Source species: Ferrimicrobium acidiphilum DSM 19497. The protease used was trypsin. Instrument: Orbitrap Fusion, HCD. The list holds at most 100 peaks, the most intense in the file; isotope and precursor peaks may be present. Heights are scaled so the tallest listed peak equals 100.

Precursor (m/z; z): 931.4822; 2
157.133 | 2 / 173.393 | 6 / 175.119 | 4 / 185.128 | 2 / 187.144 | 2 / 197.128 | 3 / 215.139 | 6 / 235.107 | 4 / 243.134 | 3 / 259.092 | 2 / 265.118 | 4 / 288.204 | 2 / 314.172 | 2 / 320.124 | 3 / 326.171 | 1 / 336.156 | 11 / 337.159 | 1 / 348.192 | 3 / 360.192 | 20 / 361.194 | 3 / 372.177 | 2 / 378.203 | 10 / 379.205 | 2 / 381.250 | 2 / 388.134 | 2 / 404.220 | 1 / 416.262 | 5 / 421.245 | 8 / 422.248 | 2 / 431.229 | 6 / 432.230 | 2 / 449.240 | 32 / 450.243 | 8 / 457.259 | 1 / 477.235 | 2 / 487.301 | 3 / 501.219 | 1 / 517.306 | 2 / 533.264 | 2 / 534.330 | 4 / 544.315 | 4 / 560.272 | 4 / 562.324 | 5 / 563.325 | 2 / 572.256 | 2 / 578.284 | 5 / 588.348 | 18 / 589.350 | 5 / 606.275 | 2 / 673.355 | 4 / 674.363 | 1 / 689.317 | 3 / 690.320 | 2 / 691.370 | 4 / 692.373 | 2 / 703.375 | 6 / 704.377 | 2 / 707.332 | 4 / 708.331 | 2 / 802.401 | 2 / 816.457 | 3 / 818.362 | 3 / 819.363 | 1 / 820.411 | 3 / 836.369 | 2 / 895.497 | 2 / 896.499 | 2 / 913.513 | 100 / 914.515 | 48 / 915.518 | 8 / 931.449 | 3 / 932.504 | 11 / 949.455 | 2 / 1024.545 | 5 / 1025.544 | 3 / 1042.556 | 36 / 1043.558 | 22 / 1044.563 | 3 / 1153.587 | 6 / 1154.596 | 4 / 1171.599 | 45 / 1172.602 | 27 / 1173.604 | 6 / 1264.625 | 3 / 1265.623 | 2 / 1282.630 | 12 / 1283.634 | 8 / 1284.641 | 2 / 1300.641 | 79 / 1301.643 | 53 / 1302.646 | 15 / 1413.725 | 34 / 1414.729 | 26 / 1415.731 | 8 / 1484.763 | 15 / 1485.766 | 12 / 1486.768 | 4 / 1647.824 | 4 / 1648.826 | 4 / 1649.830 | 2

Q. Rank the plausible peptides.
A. LTYAIEEEPLDTAGAIR
How sure: 99%

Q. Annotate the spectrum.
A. 913.513 [y9], 1300.641 [y12], 1301.643 [y12 13C], 914.515 [y9 13C], 1171.599 [y11], 1042.556 [y10], 1413.725 [y13], 449.240 [b4], 1172.602 [y11 13C], 1414.729 [y13 13C], 1043.558 [y10 13C], 360.192 [b3-H2O], 588.348 [y6], 1484.763 [y14], 1302.646 [y12 13C2], 1282.630 [y12-H2O], 1485.766 [y14 13C], 336.156 [int. TYA], 378.203 [b3], 450.243 [b4 13C], 915.518 [y9 13C2], 421.245 [a4], 1283.634 [y12-H2O 13C], 1415.731 [y13 13C2], 703.375 [y7], 1153.587 [y11-H2O], 215.139 [b2], 431.229 [b4-H2O], 1173.604 [y11 13C2], 562.324 [b5], 589.350 [y6 13C], 1024.545 [y10-H2O], 416.262 [y4], 235.107 [int. YA], 544.315 [b5-H2O], 534.330 [a5], 1154.596 [y11-H2O 13C], 1648.826 [y15 13C], 691.370 [b6], 673.355 [b6-H2O], 175.119 [y1], 1486.768 [y14 13C2], 1647.824 [y15], 265.118 [int. TY], 348.192 [int. YAI], 1044.563 [y10 13C2], 487.301 [y5], 820.411 [b7], 243.134 [int. IE], 361.194 [b3-H2O 13C], 816.457 [y8], 1025.544 [y10-H2O 13C], 197.128 [b2-H2O], 477.235 [int. YAIE], 1284.641 [y12-H2O 13C2], 372.177 [int. IEE], 432.230 [b4-H2O 13C], 259.092 [int. EE], 704.377 [y7 13C], 314.172 [int. AIE], 802.401 [b7-H2O], 187.144 [a2], 949.455 [b8], 185.128 [int. AI], 288.204 [y2], 157.133 [int. AI-CO], 1649.830 [y15 13C2], 379.205 [b3 13C], 895.497 [y9-H2O], 422.248 [a4 13C], 563.325 [b5 13C], 388.134 [int. EEE], 692.373 [b6 13C], 337.159 [int. TYA 13C], 326.171 [int. PLD], 674.363 [b6-H2O 13C], 457.259 [y9++], 501.219 [int. IEEE]

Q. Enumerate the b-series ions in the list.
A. b2, b3, b4, b5, b6, b7 and b8.